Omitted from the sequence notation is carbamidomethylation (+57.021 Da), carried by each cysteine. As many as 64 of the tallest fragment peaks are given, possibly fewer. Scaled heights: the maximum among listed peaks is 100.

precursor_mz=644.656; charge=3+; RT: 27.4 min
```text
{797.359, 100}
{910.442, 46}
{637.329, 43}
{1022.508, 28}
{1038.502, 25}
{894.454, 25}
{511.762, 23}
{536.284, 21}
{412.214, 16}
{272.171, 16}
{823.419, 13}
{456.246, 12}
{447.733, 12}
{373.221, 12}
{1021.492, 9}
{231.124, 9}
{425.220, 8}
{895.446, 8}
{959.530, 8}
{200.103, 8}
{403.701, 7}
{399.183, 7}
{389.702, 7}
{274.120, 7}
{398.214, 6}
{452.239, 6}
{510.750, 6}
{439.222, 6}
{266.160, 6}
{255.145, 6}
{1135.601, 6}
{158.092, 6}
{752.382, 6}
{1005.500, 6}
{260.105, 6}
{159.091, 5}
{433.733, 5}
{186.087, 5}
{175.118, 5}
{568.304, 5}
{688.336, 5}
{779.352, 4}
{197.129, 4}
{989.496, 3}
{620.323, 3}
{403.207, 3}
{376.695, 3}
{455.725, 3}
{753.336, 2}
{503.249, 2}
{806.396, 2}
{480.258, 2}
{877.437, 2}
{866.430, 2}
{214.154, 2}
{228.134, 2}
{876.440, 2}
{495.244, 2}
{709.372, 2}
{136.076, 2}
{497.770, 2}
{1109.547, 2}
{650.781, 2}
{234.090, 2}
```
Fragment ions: 175.118 y1, 272.171 y2, 373.221 y3, 536.284 y4, 637.329 y5, 797.359 y6, 399.183 y6++, 910.442 y7, 455.725 y7++, 1038.502 y8, 1109.547 y9, 266.160 b2, 452.239 b3, 752.382 b6, 376.695 b6++, 823.419 b7, 412.214 b7++, 894.454 b8, 447.733 b8++, 1022.508 b9, 511.762 b9++, 1135.601 b10, 568.304 b10++, 158.092 y1-NH3, 255.145 y2-NH3, 779.352 y6-H2O, 510.750 y8-H2O++, 688.336 y12-H2O++, 620.323 b5-H2O, 806.396 b7-NH3, 403.207 b7-H2O++, 403.701 b7-NH3++, 876.440 b8-H2O, 877.437 b8-NH3, 439.222 b8-NH3++, 503.249 b9-NH3++, 186.087 int(NA), 200.103 int(AQ), 274.120 int(WS), 136.076 imm Y, 159.091 imm W
First choice: KHWSVNAAQICTYTPR 99%
Protein match: limulus clotting factor C (NEZAVI_LOCUS14981, A0A9P0MWT7)
Observed mass: 1930.946 Da
Order taken from the database: K1-H2, S4-N6

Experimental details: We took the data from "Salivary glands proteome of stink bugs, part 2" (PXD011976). Organism: Nezara viridula. Experimental condition: material: salivary glands; sex and stage: mature female; extract: soluble protein extract, trypsin digest. Digest: trypsin. Instrument = Q Exactive Plus.